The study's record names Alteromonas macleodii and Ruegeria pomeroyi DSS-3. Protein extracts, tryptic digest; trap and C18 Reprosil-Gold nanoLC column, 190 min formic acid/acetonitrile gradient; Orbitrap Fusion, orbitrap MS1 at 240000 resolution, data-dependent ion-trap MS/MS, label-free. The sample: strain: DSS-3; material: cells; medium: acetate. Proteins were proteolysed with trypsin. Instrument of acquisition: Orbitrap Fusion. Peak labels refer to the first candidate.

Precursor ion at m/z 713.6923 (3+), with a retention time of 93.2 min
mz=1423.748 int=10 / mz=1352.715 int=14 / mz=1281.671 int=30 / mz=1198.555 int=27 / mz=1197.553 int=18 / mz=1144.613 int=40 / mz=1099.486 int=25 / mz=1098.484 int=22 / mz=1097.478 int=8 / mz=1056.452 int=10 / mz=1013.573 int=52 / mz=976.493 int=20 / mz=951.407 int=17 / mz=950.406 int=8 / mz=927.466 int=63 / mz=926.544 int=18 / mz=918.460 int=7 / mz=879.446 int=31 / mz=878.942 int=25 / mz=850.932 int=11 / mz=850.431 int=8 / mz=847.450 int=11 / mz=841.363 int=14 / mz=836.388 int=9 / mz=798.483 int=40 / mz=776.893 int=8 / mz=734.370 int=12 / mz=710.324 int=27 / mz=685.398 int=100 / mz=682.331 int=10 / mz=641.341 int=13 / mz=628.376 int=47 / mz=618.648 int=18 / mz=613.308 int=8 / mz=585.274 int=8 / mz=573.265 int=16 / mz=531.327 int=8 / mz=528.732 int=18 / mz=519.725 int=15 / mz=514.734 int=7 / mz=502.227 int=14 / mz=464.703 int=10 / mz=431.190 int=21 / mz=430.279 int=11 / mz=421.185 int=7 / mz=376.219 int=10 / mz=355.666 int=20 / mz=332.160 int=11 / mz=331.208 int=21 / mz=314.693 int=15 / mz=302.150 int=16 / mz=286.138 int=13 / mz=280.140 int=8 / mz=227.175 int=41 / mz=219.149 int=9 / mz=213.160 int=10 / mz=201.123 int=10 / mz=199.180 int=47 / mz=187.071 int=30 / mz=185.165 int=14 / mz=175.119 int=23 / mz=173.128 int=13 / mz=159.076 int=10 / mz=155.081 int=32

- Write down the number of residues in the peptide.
  It has 21 residues.

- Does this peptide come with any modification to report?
  Negative.

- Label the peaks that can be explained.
  175.119 -> y1, 331.208 -> y3, 430.279 -> y4, 531.327 -> y5, 628.376 -> y6, 314.693 -> y6 2+, 685.398 -> y7, 798.483 -> y8, 926.544 -> y9, 1013.573 -> y10, 1144.613 -> y11, 1281.671 -> y12, 641.341 -> y12 2+, 1352.715 -> y13, 1423.748 -> y14, 776.893 -> y15 2+, 850.431 -> y16 2+, 878.942 -> y17 2+, 927.466 -> y18 2+, 618.648 -> y18 3+, 187.071 -> b2, 286.138 -> b3, 918.460 -> y18-H2O 2+, 159.076 -> a2, 155.081 -> int. PG, 173.128 -> int. TV-CO, 201.123 -> int. TV, 280.140 -> int. AAH, 302.150 -> int. PGF, 431.190 -> int. PGFE, 502.227 -> int. PGFEA, 573.265 -> int. PGFEAA, 850.932 -> y16 2+ M+1, 879.446 -> y17 2+ M+1

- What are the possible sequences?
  {"ADVPGFEAAHMSQLGPTVGVR": 0.99}